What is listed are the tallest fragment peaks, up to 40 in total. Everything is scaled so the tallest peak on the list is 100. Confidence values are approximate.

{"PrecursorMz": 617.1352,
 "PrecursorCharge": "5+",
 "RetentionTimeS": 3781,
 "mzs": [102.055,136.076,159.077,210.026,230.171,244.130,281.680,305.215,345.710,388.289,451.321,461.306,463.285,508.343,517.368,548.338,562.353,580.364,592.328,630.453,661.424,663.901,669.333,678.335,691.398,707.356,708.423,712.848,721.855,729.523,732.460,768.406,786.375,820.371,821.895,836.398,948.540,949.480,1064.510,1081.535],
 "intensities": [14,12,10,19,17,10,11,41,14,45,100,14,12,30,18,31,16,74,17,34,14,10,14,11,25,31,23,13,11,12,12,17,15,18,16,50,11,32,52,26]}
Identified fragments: 102.055 -> Imm-E, 136.076 -> Imm-Y, 159.077 -> b2, 281.680 -> y2-H2O++, 305.215 -> cleaved tag, 345.710 -> y3-H2O++, 451.321 -> y1, 548.338 -> internal DK(+304.21), 562.353 -> y2-H2O, 580.364 -> y2, 661.424 -> internal LDK(+304.21), 663.901 -> y6++, 669.333 -> b9-H2O++, 678.335 -> b9++, 691.398 -> y3-NH3, 708.423 -> y3, 712.848 -> b10-H2O++, 721.855 -> b10++, 732.460 -> internal ALK(+304.21)D, 768.406 -> b15+++, 786.375 -> b11++, 821.895 -> b12++
Best candidate: GTEDELDK(+304.21)YSEALK(+304.21)DAQEK(+304.21)
Confidence: 0.99
Close rivals: none found
Precursor mass error: +2.0 ppm
Intensity explained: 53%
Cleavages seen: 10 of 18
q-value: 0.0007
Observed mass: 3080.640 Da
Order not fixed by the main ion series: G1-T2, E3-Y9, K14-D15

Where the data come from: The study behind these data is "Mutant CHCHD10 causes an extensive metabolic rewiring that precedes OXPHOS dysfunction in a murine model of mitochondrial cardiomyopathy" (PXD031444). Organism(s): Mus musculus. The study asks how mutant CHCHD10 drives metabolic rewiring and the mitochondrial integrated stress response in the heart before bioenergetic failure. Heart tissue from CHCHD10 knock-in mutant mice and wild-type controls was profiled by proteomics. Sample conditions: material: heart. The peptides result from digestion with trypsin. Instrument = Orbitrap Fusion Lumos; fragmentation = HCD.